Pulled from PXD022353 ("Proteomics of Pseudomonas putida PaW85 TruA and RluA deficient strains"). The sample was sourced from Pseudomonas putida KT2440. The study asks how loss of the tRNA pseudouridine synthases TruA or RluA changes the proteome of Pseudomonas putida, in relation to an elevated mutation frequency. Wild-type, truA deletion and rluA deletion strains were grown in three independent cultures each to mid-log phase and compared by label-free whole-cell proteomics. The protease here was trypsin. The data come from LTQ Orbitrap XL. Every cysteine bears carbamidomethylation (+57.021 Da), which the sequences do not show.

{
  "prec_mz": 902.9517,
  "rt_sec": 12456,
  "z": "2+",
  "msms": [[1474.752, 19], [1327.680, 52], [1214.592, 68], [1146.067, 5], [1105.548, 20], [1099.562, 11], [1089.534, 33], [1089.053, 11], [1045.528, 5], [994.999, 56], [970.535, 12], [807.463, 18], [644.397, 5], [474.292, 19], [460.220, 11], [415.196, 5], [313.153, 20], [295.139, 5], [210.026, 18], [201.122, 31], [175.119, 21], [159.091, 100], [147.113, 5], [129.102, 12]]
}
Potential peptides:
#1 AGTTFLN(deam)EYYAVDLVK (very high, 99%)
Chemical formula: C84H125N17O27; Theoretical neutral mass: 1803.8931 Da; Source protein: Succinate dehydrogenase flavoprotein subunit (sdhA, Q88FA7); Position in protein: 159-174; Protein's organism: Pseudomonas putida; Measured neutral mass: 1803.889 Da
Assignments: y1-H2O 129.102 | y1 147.113 | b4-H2O 313.153 | b5-H2O 460.220 | y4 474.292 | y6 644.397 | y7 807.463 | y8 970.535 | y9 1099.562 | y10 1214.592 | y11 1327.680 | y12 1474.752